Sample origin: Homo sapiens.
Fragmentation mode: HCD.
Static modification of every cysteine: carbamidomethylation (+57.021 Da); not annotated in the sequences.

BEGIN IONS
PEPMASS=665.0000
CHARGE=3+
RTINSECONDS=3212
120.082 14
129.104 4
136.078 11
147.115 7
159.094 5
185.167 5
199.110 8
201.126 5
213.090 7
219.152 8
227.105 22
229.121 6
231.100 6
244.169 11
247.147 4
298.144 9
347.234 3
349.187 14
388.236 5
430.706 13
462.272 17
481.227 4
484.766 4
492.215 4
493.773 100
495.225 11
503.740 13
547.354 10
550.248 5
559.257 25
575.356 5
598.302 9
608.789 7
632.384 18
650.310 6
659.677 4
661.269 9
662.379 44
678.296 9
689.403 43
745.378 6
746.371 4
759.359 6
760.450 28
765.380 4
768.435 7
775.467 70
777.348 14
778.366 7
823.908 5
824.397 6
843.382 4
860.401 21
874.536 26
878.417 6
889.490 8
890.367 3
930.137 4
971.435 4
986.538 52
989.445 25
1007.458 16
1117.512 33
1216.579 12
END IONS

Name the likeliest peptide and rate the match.
1) QDTFWVTEPEAGGLLSSR	secure

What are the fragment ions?
493.773: y10^2+, 986.538: y10, 689.403: y7, 989.445: b8-H2O, 227.105: internal EP, 860.401: b7-H2O, 632.384: y6, 462.272: y4, 1007.458: b8, 120.082: F immonium, 349.187: y3, 298.144: internal PEA, 661.269: b5-NH3, 678.296: b5, 889.490: y9, 199.110: internal EP-CO, 213.090: internal TE-H2O, 878.417: b7, 231.100: internal TE, 759.359: b6-H2O, 575.356: y5, 201.126: internal VT, 159.094: W immonium, 484.766: y10-H2O^2+, 492.215: b4